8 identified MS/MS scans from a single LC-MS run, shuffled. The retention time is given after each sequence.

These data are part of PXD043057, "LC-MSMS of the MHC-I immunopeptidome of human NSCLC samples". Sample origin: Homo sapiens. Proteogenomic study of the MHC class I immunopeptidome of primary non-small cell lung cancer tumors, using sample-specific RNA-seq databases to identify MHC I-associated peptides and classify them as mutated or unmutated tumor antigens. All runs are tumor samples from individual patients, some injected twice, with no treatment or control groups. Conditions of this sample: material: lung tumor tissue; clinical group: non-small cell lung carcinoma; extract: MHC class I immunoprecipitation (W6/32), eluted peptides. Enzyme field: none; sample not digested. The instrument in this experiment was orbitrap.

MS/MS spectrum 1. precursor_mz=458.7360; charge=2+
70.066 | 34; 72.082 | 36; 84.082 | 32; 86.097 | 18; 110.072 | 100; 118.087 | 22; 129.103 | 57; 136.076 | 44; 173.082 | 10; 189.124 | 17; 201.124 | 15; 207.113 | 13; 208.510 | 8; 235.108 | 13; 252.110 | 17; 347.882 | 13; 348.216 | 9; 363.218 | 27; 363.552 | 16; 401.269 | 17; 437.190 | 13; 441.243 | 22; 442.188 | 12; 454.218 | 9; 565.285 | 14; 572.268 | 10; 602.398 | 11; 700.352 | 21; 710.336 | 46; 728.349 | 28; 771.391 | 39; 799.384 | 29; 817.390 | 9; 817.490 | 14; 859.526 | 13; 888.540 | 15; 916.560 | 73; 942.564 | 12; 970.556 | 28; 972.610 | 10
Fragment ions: {"y1": 118.087, "y2": 189.124, "b2": 252.110, "b4": 437.190, "b5": 565.285, "b6": 728.349, "b7": 799.384, "b6-H2O": 710.336, "a6": 700.352, "a7": 771.391, "imm(V)": 72.082, "imm(K-NH3)": 84.082, "imm(H)": 110.072, "imm(Y)": 136.076}
Top hit: HNNAKYAV
Reliability: 0.99
Not ruled out: -
RT (min): 21.9

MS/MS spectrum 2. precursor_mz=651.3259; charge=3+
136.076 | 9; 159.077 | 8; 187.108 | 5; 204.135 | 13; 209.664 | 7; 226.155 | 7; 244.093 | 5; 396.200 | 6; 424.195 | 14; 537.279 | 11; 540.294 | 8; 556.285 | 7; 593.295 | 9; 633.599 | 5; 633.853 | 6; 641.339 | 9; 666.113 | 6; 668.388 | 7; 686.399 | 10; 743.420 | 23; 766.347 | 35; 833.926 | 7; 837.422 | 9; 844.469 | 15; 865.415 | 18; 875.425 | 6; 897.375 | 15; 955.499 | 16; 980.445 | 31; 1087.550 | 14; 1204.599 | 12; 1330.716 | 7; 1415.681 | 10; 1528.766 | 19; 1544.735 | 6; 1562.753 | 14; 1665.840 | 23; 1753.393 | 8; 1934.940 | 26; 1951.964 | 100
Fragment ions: {"y2": 204.135, "y6": 686.399, "y7": 743.420, "y8": 844.469, "y10": 1087.550, "y13": 1415.681, "y14": 1528.766, "y15": 1665.840, "b2": 159.077, "b4": 424.195, "b5": 537.279, "b7": 766.347, "b8": 865.415, "b9": 980.445, "b15": 1562.753, "y2-NH3": 187.108, "y9-NH3": 955.499, "b15-H2O": 1544.735, "a4": 396.200, "a8": 837.422, "precursor": 1951.964, "internal-PK": 226.155, "internal-DQ": 244.093}
Top hit: SAQHLDNVDQTGPKAWKG
Reliability: 0.99
Not ruled out: -
RT (min): 42.8

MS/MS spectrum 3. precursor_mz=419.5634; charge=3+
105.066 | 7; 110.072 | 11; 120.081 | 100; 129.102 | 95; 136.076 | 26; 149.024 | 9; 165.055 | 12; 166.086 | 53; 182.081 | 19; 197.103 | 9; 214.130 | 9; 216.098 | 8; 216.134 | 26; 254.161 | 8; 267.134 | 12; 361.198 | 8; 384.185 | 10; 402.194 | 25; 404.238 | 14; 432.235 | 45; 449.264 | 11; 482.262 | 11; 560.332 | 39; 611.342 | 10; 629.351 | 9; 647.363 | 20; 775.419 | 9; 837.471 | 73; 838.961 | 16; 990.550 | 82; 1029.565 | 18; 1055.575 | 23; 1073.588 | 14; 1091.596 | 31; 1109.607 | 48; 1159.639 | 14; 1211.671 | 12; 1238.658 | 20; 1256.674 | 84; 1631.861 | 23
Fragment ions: {"y1": 166.086, "y2": 267.134, "y4": 482.262, "b2": 214.130, "b3": 361.198, "b4": 432.235, "b5": 560.332, "b6": 647.363, "b7": 775.419, "b9": 990.550, "b10": 1091.596, "b2-NH3": 197.103, "b6-H2O": 629.351, "b10-H2O": 1073.588, "a4": 404.238, "precursor": 1256.674, "internal-SQ": 216.098, "internal-KS": 216.134, "imm(F)": 120.081}
Top hit: GRFAKSQSKTF
Reliability: 0.99
Not ruled out: -
RT (min): 23.9

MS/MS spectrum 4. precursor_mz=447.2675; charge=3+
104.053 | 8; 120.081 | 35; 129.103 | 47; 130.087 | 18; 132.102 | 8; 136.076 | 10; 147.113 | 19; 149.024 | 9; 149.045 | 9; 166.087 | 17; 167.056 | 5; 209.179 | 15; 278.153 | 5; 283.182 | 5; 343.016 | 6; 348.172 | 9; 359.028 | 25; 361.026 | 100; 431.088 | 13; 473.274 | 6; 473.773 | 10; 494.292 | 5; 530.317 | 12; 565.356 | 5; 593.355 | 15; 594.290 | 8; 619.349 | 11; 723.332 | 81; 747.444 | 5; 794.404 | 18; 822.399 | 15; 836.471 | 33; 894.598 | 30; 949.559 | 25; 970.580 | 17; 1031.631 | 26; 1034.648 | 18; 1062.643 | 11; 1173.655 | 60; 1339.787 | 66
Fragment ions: {"y1": 147.113, "y2": 278.153, "y5": 619.349, "y6": 747.444, "b5": 593.355, "b7": 836.471, "b8": 949.559, "b9": 1062.643, "y1-H2O": 129.103, "y1-NH3": 130.087, "a5": 565.356, "a9": 1034.648, "precursor": 1339.787, "imm(M)": 104.053}
Top hit: VRHSLKDILMK
Reliability: 0.99
Not ruled out: -
RT (min): 53.7

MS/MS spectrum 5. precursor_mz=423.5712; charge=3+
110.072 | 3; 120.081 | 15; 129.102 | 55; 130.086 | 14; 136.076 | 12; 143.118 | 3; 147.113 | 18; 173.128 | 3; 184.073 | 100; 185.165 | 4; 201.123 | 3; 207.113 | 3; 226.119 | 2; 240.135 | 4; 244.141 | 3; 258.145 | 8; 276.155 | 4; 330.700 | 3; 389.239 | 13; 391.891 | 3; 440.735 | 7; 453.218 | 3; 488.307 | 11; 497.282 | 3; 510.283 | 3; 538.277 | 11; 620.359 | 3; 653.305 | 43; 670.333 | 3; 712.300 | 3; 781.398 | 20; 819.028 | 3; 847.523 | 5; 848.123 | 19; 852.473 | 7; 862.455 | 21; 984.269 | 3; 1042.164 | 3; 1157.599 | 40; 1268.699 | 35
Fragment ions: {"y1": 147.113, "y2": 276.155, "y3": 389.239, "y4": 488.307, "b2": 244.141, "b4": 538.277, "b5": 653.305, "b6": 781.398, "b7++": 440.735, "b8++": 497.282, "y1-H2O": 129.102, "y1-NH3": 130.086, "y2-H2O": 258.145, "b7-H2O": 862.455, "a4": 510.283, "precursor": 1268.699, "imm(F)": 120.081}
Top hit: SRFFDKVIEK
Reliability: 0.99
Not ruled out: -
RT (min): 52.6

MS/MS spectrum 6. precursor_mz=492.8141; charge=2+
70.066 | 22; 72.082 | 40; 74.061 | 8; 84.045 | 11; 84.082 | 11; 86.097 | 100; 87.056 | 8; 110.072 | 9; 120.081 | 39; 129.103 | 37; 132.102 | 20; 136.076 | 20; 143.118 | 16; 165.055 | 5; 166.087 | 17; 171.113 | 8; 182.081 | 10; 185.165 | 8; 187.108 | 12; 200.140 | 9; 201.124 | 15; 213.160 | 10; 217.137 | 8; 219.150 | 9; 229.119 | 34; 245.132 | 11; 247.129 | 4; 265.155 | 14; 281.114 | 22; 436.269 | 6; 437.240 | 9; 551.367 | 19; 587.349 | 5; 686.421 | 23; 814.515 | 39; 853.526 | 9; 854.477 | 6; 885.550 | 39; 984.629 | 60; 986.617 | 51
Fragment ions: {"y1": 132.102, "y2": 247.129, "y5": 587.349, "y6": 686.421, "y7": 814.515, "y8": 885.550, "b2": 171.113, "b8": 853.526, "y2-H2O": 229.119, "a2": 143.118, "internal-AK": 200.140, "imm(V)": 72.082, "imm(K-NH3)": 84.082, "imm(L/I)": 86.097}
Top hit: VAKVRALDL
Reliability: 0.99
Not ruled out: -
RT (min): 57.5

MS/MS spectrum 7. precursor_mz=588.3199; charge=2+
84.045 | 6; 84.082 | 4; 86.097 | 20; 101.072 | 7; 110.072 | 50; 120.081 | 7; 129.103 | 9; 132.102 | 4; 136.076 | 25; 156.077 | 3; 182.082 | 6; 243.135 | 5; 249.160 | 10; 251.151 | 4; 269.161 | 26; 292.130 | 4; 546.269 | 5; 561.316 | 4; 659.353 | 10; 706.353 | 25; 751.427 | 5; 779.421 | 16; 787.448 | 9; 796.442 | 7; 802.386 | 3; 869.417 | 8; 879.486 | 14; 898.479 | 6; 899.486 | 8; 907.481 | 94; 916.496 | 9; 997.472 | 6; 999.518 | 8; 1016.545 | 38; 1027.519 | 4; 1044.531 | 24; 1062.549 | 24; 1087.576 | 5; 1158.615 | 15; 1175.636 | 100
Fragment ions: {"y1": 132.102, "y2": 269.161, "y7": 899.486, "y8": 1062.549, "b4": 561.316, "b6": 779.421, "b7": 907.481, "b8": 1044.531, "y2-H2O": 251.151, "b8-NH3": 1027.519, "a2": 249.160, "a6": 751.427, "a7": 879.486, "a8": 1016.545, "precursor": 1175.636, "internal-YQ": 292.130, "imm(Q-NH3)": 84.045, "imm(L/I)": 86.097, "imm(Q)": 101.072, "imm(H)": 110.072, "imm(F)": 120.081, "imm(Y)": 136.076}
Top hit: LYQRAFQHL
Reliability: 0.99
Not ruled out: -
Likely interfering peptide: RYPEIKEEL, 2+, precursor 588.82. Ions: b4 546.269, b5 659.353, b6 787.448, b7 916.496
RT (min): 56.7

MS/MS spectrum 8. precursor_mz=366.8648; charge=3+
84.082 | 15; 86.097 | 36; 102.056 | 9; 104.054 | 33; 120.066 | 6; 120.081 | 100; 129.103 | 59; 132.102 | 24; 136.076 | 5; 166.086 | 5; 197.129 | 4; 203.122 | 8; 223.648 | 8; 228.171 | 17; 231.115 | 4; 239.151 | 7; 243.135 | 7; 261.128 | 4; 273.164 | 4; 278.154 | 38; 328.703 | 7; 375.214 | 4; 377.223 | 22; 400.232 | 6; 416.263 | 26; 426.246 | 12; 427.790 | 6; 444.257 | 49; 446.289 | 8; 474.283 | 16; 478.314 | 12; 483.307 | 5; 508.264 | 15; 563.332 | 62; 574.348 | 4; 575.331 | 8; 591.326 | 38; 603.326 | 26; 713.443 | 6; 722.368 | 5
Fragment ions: {"y2": 278.154, "y3": 377.223, "y4": 508.264, "b4": 444.257, "b5": 591.326, "b6": 722.368, "y2-NH3": 261.128, "b2-NH3": 239.151, "b4-H2O": 426.246, "a4": 416.263, "a5": 563.332, "internal-MV-CO": 203.122, "internal-VK": 228.171, "internal-MV": 231.115, "imm(K-NH3)": 84.082, "imm(M)": 104.054, "imm(F)": 120.081}
Top hit: VRTSFMVKM
Reliability: 0.99
Not ruled out: -
RT (min): 65.1